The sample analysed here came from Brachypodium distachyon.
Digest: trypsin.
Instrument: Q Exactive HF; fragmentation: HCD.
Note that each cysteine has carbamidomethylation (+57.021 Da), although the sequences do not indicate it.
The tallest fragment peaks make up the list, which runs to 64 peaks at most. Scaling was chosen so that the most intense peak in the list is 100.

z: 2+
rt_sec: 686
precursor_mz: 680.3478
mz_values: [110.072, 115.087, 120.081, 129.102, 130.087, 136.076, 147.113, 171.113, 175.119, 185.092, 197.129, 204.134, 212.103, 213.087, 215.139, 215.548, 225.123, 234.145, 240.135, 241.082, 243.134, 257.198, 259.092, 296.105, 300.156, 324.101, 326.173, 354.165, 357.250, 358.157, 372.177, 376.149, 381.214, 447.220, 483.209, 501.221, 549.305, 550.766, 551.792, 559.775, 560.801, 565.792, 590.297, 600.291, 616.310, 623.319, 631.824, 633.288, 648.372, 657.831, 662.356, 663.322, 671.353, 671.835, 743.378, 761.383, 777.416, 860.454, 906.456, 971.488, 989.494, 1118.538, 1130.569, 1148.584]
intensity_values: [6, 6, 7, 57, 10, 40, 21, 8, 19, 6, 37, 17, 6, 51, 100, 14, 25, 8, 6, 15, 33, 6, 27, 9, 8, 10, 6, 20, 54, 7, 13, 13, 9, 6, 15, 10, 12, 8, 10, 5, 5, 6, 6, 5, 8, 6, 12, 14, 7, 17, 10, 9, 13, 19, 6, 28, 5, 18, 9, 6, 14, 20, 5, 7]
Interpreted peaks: 129.102 = y1-H2O | 147.113 = y1 | 671.835 = p-NH3(2+) | 204.134 = y2 | 671.353 = p-H2O(2+) | 631.824 = y11(2+) | 130.087 = y1-NH3 | 120.081 = immonium F | 623.319 = y11-NH3(2+) | 447.220 = y4
Possible identities:
1. PPNFTLKDQDGK	about even, 55%
Measured neutral mass: 1358.681 Da